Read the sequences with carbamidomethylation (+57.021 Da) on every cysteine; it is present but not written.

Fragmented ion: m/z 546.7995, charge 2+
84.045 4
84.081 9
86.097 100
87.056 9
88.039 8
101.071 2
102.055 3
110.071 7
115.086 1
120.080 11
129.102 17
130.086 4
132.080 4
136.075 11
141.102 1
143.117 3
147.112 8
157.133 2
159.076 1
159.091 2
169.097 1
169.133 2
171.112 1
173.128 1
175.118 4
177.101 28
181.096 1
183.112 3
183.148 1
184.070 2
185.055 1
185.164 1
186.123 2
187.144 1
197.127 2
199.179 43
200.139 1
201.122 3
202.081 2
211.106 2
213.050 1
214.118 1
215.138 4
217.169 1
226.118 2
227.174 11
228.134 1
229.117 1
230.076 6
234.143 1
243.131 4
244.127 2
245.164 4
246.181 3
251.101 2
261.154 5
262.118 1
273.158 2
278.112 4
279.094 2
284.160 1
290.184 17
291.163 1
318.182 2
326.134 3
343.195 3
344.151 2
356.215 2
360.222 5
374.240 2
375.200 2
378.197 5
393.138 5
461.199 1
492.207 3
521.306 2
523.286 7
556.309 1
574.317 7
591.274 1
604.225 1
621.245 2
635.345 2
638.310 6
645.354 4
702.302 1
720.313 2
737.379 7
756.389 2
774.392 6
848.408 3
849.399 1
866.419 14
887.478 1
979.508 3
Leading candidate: IIEVDYNVK (confidence 99%)
Modifications: none | Calculated monoisotopic mass: 1091.5863 Da | Explained intensity: 63% | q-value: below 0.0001 | Protein match: Translocon Sec61/SecY plug domain-containing protein (PTTT1_LOCUS49329, A0A8J9TY74) | Position in protein: 74-82 | Organism: Phaeodactylum tricornutum | Neutral mass: 1091.584 Da
Fragment matches:
ion	m/z
imm. L/I	86.097
a2	199.179
y1-H2O	129.102
y7	866.419
imm. Y	136.075
b2	227.174
imm. K-NH3	84.081
imm. N	87.056
imm. D	88.039
y1	147.112
y4	523.286
y6	737.379
y5	638.310
y3	360.222
internal DYN	393.138
imm. E-H2O	84.045
y1-NH3	130.086
internal YN	278.112
internal IE-CO	215.138
internal IE	243.131
y8	979.508
y2	246.181
y7-H2O	848.408
internal EV-CO	201.122
imm. E	102.055
y3-NH3	343.195
internal VDYN	492.207
internal DY-CO	251.101
b3	356.215
internal DY	279.094
internal NV-CO	186.123
internal EV-H2O	211.106
y7-NH3	849.399
internal EV	229.117
internal NV	214.118

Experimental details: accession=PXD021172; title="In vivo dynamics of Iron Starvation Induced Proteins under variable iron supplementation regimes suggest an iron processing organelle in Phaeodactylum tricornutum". Species sampled: Phaeodactylum tricornutum. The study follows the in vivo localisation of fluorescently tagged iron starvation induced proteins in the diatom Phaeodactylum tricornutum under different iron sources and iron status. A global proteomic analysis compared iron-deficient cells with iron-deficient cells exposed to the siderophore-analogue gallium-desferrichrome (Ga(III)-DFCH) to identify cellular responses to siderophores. Sample details: material: cells. Proteolysis was carried out with trypsin. Analysis was carried out on Q Exactive Plus.